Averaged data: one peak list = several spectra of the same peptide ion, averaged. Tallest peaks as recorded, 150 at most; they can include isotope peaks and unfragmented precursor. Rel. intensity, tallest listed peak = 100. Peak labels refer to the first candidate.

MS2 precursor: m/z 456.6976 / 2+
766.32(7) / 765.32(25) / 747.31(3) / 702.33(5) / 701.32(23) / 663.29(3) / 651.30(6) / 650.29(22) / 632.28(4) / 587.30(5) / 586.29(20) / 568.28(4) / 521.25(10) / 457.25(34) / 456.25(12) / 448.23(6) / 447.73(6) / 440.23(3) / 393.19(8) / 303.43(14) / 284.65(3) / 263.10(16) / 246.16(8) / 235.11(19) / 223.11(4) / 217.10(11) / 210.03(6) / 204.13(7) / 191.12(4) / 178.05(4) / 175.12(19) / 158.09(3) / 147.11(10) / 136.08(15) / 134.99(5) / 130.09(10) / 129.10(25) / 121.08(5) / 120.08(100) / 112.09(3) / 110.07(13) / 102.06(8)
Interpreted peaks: Imm-E 102.06, Imm-R-NH3 112.09, Imm-F 120.08, Imm-F+i 121.08, y1-NH3 158.09, y1 175.12, a2 235.11, y2 246.16, b2 263.10, y3 393.19, y4-CH4SO 457.25, y4 521.25, y5-CH4SO 586.29, y5-CH4SO+i 587.30, y5-H2O 632.28, y5 650.29, y5+i 651.30, y6-CH4SO 701.32, y6-CH4SO+i 702.33, y6-H2O 747.31, y6 765.32, y6+i 766.32
Sequence: FDEQM(ox)AR (99%)
Formula: C37H57N11O14S | Cleavages seen: 6 of 6 | Order taken from the database: none

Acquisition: The biological material was derived from Escherichia coli. For these spectra the fragmentation method was HCD.